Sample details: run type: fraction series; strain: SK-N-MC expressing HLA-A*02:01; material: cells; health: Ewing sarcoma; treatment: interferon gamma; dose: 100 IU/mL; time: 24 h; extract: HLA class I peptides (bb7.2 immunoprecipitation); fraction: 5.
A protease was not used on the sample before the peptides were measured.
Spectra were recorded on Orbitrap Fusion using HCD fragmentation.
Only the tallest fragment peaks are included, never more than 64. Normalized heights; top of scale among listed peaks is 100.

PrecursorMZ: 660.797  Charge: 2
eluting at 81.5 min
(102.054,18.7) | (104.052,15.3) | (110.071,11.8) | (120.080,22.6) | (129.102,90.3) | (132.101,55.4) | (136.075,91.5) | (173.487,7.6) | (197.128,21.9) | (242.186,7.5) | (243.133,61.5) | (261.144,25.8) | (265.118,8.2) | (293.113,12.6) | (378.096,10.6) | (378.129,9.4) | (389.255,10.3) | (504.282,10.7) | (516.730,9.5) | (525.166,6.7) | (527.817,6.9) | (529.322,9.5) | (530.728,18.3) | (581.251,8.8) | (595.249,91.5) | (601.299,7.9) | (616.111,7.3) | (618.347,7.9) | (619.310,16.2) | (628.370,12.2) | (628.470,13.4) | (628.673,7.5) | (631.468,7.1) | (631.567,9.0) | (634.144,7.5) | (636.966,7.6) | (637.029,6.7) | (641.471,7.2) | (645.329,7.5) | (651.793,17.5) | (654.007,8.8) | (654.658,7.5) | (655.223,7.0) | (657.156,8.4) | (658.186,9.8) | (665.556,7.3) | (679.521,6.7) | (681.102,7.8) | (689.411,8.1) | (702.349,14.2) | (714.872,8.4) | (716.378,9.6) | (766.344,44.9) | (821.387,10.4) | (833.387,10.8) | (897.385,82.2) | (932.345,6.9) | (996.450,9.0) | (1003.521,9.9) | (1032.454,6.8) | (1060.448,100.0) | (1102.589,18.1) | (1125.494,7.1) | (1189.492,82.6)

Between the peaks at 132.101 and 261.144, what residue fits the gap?
Difference 129.043, in line with glutamate (E) (residue mass 129.043).

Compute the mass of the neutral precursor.
1319.579 Da, found by subtracting 1.00728 from the m/z and multiplying the difference by 2.

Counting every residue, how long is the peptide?
10 residues in total.

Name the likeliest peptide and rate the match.
KLFDDM[+15.9949]MYEL - near certain, 98%

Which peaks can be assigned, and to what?
imm. E at 102.054, imm. M at 104.052, imm. F at 120.080, y1+ at 132.101, imm. Y at 136.075, b2+ at 242.186, y2-H2O+ at 243.133, y2+ at 261.144, internal YE-CO at 265.118, internal YE at 293.113, internal DDM[+15.9949] at 378.096, internal FDD at 378.129, b3+ at 389.255, b4+ at 504.282, internal FDDM[+15.9949] at 525.166, b8++ at 530.728, b9++ at 595.249, b5-H2O+ at 601.299, b5+ at 619.310, parent-H2O++ at 651.793, b6-CH4SO+ at 702.349, b6+ at 766.344, b7-CH4SO+ at 833.387, b7+ at 897.385, y7+ at 932.345, b8-CH4SO+ at 996.450, a8+ at 1032.454, b8+ at 1060.448, b9-CH4SO+ at 1125.494, b9+ at 1189.492